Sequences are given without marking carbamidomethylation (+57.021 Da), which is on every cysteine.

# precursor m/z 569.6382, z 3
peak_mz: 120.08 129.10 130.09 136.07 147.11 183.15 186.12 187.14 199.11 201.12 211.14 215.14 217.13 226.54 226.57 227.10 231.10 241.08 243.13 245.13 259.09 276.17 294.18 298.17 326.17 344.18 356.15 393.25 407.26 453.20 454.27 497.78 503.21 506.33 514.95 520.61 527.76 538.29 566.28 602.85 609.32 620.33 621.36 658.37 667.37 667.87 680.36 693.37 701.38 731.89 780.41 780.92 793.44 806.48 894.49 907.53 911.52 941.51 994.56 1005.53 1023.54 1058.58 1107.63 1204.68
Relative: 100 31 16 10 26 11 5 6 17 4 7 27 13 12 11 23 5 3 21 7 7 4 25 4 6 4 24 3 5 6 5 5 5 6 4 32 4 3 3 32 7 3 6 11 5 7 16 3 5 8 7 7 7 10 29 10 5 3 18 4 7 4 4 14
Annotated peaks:
m/z 147.11: y1
m/z 294.18: y2
m/z 407.26: y3
m/z 506.33: y4
m/z 621.36: y5
m/z 806.48: y7
m/z 907.53: y8
m/z 454.27: y8²⁺
m/z 994.56: y9
m/z 497.78: y9²⁺
m/z 1107.63: y10
m/z 1204.68: y11
m/z 602.85: y11²⁺
m/z 667.37: y12²⁺
m/z 731.89: y13²⁺
m/z 780.41: y14²⁺
m/z 520.61: y14³⁺
m/z 245.13: b2
m/z 503.21: b4
m/z 129.10: y1-H2O
m/z 130.09: y1-NH3
m/z 276.17: y2-H2O
m/z 658.37: y12-H2O²⁺
m/z 217.13: a2
m/z 183.15: internal-PL-CO
m/z 186.12: internal-GK
m/z 199.11: internal-PE-CO
m/z 201.12: internal-LS
m/z 211.14: internal-PL
m/z 227.10: internal-PE
m/z 231.10: internal-EE-CO
m/z 241.08: internal-EE-H2O
m/z 259.09: internal-EE
m/z 298.17: internal-PLS
m/z 356.15: internal-PEE
m/z 453.20: internal-PEEP
m/z 566.28: internal-PEEPL
m/z 120.08: immonium F
m/z 667.87: y12²⁺ M+1
Best hit: FPEEPLSTGKDVLFK
Assignment confidence: 99%
Lower-ranked matches: none in contention
PTMs: none; Formula: C80H123N17O24; Precursor mass error: +0.0 ppm; Intensity explained: 71%; Bond coverage: 13 of 14; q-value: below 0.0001; Protein match: Periplasmic component of amino acid ABC-type transporter/signal transduction system (Ferpe_1931, H9UEN7); Neutral mass: 1705.893 Da
Apparently also in the isolation window: IETLASEVFK, 2+, precursor 568.81. Ions: b2 243.13, b3 344.18, y3 393.25, y5 609.32, y6 680.36, y7 793.44, y8 894.49

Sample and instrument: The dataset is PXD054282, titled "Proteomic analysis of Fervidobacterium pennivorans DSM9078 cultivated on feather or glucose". The biological source of the sample is Fervidobacterium pennivorans DSM 9078. Sample conditions: strain: DSM 9078; genome: CP003260. Protease: trypsin. Data acquired on Orbitrap Exploris 480.